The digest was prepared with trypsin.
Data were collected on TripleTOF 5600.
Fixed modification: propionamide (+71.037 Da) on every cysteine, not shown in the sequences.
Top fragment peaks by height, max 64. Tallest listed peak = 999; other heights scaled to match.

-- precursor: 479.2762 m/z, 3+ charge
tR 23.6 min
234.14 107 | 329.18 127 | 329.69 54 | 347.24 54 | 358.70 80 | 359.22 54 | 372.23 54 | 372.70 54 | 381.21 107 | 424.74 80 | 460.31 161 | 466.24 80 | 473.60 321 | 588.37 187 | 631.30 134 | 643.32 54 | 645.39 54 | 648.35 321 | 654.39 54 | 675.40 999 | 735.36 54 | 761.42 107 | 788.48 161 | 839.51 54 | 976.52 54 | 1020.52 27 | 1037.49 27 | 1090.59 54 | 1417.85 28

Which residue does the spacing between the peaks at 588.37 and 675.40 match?
A gap of 87.03 fits serine (S), residue mass 87.03.

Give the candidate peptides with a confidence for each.
KKDFEISQLLSK (confident, 99%)

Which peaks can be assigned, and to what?
347.24 is y(3) +LSK | 460.31 is y(4) +L | 588.37 is y(5) +Q | 675.40 is y(6) +S | 788.48 is y(7) +I | 372.23 is b(3) +KKD | 761.42 is b(6) +FEI | 381.21 is b(6)^2 | 424.74 is b(7)^2 +S | 976.52 is b(8) +Q | 329.69 is y(6)-17^2 | 631.30 is b(5)-17 | 372.70 is b(6)-17^2 | 473.60 is prec-17^3 | 329.18 is internal-ISQ

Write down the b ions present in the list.
b3, b6, b7 and b8.